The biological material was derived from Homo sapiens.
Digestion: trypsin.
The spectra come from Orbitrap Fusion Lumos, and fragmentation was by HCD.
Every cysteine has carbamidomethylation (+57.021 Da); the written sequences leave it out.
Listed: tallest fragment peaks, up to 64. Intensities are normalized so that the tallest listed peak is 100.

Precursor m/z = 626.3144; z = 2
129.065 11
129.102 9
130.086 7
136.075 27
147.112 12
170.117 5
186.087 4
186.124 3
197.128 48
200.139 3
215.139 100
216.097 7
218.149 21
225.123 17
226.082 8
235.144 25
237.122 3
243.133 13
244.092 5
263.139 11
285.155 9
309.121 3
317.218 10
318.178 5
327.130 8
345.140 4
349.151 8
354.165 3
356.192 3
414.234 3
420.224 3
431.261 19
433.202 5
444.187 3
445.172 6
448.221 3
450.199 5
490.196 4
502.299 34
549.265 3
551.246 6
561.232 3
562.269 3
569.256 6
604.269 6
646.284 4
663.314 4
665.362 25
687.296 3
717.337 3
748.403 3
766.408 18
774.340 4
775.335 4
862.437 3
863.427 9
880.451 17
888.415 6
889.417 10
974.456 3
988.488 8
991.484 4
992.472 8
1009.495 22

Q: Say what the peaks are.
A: 147.112 [y1 +K], 218.149 [y2 +A], 317.218 [y3 +V], 431.261 [y4 +N], 502.299 [y5 +A], 665.362 [y6 +Y], 766.408 [y7 +T], 880.451 [y8 +N], 1009.495 [y9 +E], 243.133 [b2 +EI], 129.102 [y1-H2O], 130.086 [y1-NH3], 200.139 [y2-H2O], 414.234 [y4-NH3], 748.403 [y7-H2O], 862.437 [y8-H2O], 863.427 [y8-NH3], 991.484 [y9-H2O], 992.472 [y9-NH3], 225.123 [b2-H2O], 354.165 [b3-H2O], 569.256 [b5-H2O], 215.139 [a2], 186.087 [internal AN], 216.097 [internal NT], 226.082 [internal EN-H2O], 244.092 [internal EN], 285.155 [internal ANV], 327.130 [internal ENT-H2O], 345.140 [internal ENT], 349.151 [internal YAN], 356.192 [internal ANVA], 448.221 [internal YANV], 450.199 [internal NTYA], 136.075 [imm Y]

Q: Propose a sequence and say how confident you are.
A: EIENTYANVAK (0.99)

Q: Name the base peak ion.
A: m/z 215.139: a2, the first 2 residues (EI), charge 1+, minus CO.